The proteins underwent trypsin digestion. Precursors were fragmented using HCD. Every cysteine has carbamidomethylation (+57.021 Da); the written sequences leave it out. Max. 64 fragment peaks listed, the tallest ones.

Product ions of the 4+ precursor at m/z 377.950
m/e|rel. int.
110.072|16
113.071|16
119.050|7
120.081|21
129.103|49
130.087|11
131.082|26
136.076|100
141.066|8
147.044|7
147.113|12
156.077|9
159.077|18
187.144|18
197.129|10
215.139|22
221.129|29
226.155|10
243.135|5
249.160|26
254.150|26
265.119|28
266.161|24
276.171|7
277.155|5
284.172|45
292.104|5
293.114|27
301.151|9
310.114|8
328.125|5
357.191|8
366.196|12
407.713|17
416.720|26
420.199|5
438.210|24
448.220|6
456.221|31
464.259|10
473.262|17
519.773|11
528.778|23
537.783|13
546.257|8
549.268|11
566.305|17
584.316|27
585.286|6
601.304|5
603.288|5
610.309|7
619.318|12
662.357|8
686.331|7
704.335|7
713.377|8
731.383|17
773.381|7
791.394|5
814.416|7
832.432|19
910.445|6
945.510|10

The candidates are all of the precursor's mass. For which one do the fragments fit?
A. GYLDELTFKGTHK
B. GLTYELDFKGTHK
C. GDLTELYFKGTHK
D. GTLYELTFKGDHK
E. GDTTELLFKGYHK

Select D (GTLYELTFKGDHK). b and y ions matched: 2 for A, 8 for B, 2 for C, 13 for D and 2 for E.

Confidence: 99%
Interpreted peaks: imm. Y (136.076) | y1-H2O (129.103) | y2 (284.172) | y4 (456.221) | int. YE-CO (265.119) | y5 (584.316) | int. YE (293.114) | y7(2+) (416.720) | b3-H2O (254.150) | int. LY-CO (249.160) | a2 (131.082) | y4-H2O (438.210) | y2-H2O (266.161) | y9-H2O(2+) (528.778) | int. TL (215.139) | imm. F (120.081) | y7 (832.432) | int. TL-CO (187.144) | b2 (159.077) | y7-H2O(2+) (407.713) | y5-H2O (566.305) | y8(2+) (473.262) | y6 (731.383) | imm. H (110.072) | y9(2+) (537.783) | y10(2+) (619.318) | y1 (147.113) | y6(2+) (366.196) | y1-NH3 (130.087) | y8-H2O(2+) (464.259) | int. TL-H2O (197.129) | y8 (945.510) | int. KGD (301.151) | b5-H2O (546.257) | y6-H2O (713.377) | y6-H2O(2+) (357.191) | int. GDH (310.114) | b2-H2O (141.066) | y7-H2O (814.416) | int. FK (276.171) | y10-H2O(2+) (610.309) | int. FKGD (448.220) | int. EL (243.135) | int. LY (277.155)